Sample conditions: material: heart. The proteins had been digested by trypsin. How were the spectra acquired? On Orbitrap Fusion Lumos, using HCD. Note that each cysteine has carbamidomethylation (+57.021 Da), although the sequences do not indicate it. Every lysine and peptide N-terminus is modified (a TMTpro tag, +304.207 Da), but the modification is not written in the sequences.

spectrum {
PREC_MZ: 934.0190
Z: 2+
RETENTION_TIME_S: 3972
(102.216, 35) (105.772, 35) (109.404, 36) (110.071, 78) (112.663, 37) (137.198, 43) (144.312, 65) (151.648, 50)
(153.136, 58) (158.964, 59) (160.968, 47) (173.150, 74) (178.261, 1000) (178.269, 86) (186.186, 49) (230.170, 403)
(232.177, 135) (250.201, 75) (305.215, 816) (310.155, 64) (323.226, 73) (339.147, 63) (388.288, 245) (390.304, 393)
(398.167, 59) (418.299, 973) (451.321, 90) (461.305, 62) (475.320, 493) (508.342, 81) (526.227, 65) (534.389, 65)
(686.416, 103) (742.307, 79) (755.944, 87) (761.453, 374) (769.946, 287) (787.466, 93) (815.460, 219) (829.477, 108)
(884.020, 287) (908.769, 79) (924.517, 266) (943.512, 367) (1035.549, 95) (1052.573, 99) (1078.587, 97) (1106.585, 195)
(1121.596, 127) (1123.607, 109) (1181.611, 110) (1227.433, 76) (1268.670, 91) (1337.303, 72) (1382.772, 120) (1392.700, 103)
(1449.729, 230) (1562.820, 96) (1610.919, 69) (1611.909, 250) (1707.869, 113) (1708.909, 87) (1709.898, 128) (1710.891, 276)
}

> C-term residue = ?
Tyrosine [Y].

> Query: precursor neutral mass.
The expression (m/z − 1.00728) × 2 evaluates to 1866.023 Da.

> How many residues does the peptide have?
Number of residues: 10.

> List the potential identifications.
LGPNEQYKFY (prob. 0.99)

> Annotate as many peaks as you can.
  418.299 b1+
  305.215 whole tag
  475.320 b2+
  390.304 a1+
  761.453 y3+
  943.512 b6+
  769.946 b8++
  924.517 y4+
  1449.729 y9+
  815.460 b5+
  1106.585 b7+
  1181.611 y6+
  1392.700 y8+
  686.416 b4+
  1052.573 y5+
  1078.587 a7+
  1035.549 y5-NH3+
  787.466 a5+
  398.167 int. GPNE

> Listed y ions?
y3, y4, y5, y6, y8 and y9.

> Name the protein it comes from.
Cytochrome c oxidase subunit NDUFA4 (Ndufa4, Q62425), residues 57 to 66.